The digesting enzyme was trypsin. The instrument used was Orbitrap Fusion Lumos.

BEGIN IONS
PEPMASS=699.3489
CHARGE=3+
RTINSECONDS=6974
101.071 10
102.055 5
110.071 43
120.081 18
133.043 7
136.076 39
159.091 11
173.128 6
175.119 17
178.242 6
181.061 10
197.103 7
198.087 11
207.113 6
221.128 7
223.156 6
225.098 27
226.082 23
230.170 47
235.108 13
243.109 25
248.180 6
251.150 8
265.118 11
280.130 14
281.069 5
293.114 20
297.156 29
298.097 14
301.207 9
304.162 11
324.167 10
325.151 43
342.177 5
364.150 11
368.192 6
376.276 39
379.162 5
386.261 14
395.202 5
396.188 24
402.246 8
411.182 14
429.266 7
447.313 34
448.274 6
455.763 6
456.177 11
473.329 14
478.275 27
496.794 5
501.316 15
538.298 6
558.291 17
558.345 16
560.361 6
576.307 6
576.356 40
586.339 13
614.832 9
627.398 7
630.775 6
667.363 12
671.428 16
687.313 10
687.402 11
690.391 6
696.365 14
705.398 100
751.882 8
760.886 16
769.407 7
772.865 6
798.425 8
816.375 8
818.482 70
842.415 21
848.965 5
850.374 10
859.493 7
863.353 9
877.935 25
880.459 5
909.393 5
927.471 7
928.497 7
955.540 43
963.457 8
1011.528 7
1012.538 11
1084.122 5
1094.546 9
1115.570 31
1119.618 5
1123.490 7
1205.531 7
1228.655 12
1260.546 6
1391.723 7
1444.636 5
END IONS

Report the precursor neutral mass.
Computed: 2095.025 Da. Method: (m/z − 1.00728) × 3.

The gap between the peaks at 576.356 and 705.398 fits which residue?
Difference 129.042, in line with glutamate (E) (residue mass 129.043).

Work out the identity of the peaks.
{"a1": 101.071, "imm(E)": 102.055, "imm(H)": 110.071, "imm(C(cam))": 133.043, "imm(Y)": 136.076, "internal-AY-CO": 207.113, "internal-HL-CO": 223.156, "b2-H2O": 225.098, "b2-NH3": 226.082, "intact tag": 230.170, "internal-AY": 235.108, "b2": 243.109, "internal-HL": 251.150, "internal-YE-CO": 265.118, "internal-YE": 293.114, "internal-C[Carbamidomethyl]H": 298.097, "b3-H2O": 324.167, "b3-NH3": 325.151, "b3": 342.177, "internal-AYE": 364.150, "y1": 376.276, "b4-H2O": 395.202, "b4-NH3": 396.188, "internal-LC[Carbamidomethyl]H": 411.182, "y2": 447.313, "internal-YEY": 456.177, "y6²⁺": 478.275, "y7²⁺": 558.291, "y3-H2O": 558.345, "y3": 576.356, "y8²⁺": 614.832, "b10-H2O²⁺": 630.775, "b6-H2O": 687.313, "y9²⁺": 696.365, "y4": 705.398, "y10-H2O²⁺": 751.882, "y10²⁺": 760.886, "y5": 818.482, "y11²⁺": 842.415, "b7-H2O": 850.374, "y12²⁺": 877.935, "y13²⁺": 927.471, "y6": 955.540, "b8-H2O": 963.457, "y7": 1115.570, "b9-H2O": 1123.490, "y8": 1228.655, "b10-H2O": 1260.546, "y9": 1391.723}

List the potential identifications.
  QNVAYEYLC[Carbamidomethyl]HLEEAK[TMT6plex] (99%)